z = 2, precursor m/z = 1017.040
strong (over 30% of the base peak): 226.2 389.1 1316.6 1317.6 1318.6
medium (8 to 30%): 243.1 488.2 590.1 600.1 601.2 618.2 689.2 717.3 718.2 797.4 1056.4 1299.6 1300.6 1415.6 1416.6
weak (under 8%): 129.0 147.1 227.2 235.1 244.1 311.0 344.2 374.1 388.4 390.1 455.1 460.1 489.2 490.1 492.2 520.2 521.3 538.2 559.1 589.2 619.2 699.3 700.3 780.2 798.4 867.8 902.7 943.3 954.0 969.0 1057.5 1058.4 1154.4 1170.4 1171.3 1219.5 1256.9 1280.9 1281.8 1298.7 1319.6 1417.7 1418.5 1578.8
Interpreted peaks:
147.1 → y1
374.1 → y3
797.4 → y7
1056.4 → y10
1316.6 → y12
1578.8 → y14
455.1 → b5
618.2 → b6
717.3 → b7
129.0 → y1-H2O
243.1 → y2-NH3
1298.7 → y12-H2O
1299.6 → y12-NH3
600.1 → b6-H2O
699.3 → b7-H2O
590.1 → a6
689.2 → a7
601.2 → b6-NH3 or y5
1415.6 → b14-NH3 or y13
619.2 → b6 M+1
718.2 → b7 M+1
798.4 → y7 M+1
1057.5 → y10 M+1
1300.6 → y12-NH3 M+1
1317.6 → y12 M+1
Likeliest peptide: TGAPQYVPYGTTPVNLNIK
Chance of being right: 98%
Mods: none; Chemical formula: C93H145N23O28; Theoretical neutral mass: 2032.0629 Da; Cleavages seen: 7 of 18; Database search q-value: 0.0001; Precursor neutral mass: 2032.065 Da; Order not shown by the fragments: T1-Q5, P8-Y9, G10-T12, P13-L16, N17-I18

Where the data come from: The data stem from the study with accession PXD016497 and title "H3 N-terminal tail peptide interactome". Source organism: Xenopus laevis. Recorded for this sample: material: egg extract; extract: biotinylated H3.3 N-terminal tail peptide pull-down, streptavidin beads. Proteins were subjected to digestion with trypsin. These are HCD spectra acquired on Orbitrap Fusion. Expect fragment mass errors of up to 0.5 m/z.